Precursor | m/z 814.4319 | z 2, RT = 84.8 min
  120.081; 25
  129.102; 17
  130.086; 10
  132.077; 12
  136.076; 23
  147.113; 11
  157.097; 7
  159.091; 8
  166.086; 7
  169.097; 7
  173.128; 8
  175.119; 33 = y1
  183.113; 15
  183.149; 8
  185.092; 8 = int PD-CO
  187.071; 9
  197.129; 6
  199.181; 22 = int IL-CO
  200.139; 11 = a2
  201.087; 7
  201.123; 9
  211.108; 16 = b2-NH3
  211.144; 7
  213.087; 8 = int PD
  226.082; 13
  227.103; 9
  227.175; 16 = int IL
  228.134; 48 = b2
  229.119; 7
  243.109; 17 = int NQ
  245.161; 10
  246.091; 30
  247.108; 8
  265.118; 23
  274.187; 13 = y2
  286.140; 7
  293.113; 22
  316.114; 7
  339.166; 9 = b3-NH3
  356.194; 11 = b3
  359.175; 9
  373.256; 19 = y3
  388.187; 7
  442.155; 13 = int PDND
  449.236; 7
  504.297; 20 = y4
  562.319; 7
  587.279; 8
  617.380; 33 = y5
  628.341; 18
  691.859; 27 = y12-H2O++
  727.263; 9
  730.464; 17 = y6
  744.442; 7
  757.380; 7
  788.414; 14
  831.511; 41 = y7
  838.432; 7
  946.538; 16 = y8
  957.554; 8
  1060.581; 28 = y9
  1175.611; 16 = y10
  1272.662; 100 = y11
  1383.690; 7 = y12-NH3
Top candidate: INQPDNDTILMVVR (confidence 90%)
PTMs: none | Formula: C69H118N20O23S | Calculated mass: 1626.8399 Da | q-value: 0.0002 | Precursor neutral mass: 1626.849 Da | Order not shown by the fragments: I1-N2

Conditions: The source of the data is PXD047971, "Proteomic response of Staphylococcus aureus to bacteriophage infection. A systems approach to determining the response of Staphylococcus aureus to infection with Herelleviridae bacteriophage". This sample is of Staphylococcus aureus origin. Sample conditions: strain: SA191REV (sequence type 239); material: cells; medium: LB. Proteins were subjected to digestion with trypsin. Instrument = Q Exactive HF.